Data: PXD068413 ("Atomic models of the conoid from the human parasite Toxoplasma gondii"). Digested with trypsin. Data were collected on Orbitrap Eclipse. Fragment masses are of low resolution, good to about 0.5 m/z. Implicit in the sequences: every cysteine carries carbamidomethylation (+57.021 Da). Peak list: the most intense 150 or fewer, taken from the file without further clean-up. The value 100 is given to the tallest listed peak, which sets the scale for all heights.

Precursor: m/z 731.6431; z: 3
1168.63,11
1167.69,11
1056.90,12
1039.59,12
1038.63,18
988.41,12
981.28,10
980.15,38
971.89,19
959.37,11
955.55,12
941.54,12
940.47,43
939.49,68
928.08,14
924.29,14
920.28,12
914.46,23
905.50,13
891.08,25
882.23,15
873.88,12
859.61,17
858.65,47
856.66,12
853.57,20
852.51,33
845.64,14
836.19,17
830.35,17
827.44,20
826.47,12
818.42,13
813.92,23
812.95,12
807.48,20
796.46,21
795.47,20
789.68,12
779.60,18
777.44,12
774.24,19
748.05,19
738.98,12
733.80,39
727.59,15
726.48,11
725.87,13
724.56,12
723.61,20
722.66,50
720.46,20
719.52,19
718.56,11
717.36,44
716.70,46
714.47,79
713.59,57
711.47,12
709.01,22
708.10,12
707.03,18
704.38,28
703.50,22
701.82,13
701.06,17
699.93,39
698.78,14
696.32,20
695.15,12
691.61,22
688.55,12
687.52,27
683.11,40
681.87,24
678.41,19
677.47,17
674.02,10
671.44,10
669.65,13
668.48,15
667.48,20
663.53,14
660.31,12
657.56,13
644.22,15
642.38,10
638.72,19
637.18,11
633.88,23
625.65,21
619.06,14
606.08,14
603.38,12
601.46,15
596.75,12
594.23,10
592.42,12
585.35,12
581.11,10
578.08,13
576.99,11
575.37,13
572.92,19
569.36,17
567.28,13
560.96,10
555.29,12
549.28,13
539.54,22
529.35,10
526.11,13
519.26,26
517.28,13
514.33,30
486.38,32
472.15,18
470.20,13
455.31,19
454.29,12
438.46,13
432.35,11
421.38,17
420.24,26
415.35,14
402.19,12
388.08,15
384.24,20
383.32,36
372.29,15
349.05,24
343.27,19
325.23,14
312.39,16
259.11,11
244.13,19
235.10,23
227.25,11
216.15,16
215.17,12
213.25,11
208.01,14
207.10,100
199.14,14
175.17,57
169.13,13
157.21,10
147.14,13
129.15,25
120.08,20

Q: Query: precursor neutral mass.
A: First m/z − 1.00728, then × 3: 2191.907 Da.

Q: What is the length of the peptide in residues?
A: 19 residues.

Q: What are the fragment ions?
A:
immonium F	120.08
y1	175.17
a2	207.10
b2	235.10
b3	349.05
y3	432.35
y4	569.36
b12²⁺	671.44
b13²⁺	699.93
y12²⁺	722.66
y13²⁺	779.60
y6	795.47
b15²⁺	812.95
y7	852.51
y7 isotope	853.57
y15²⁺	858.65
y8	939.49
y8 isotope	940.47
y17²⁺	980.15
y9	1038.63
y9 isotope	1039.59
y10	1167.69

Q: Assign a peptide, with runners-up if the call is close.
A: SFNEGTNEM[Oxidation]EVSGPEHQER 99%

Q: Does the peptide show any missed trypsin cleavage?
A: Zero.

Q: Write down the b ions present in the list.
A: b2, b3, b12, b13 and b15.

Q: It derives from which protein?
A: Uncharacterized protein (TGME49_216120, A0A125YSL7), residues 758 to 776.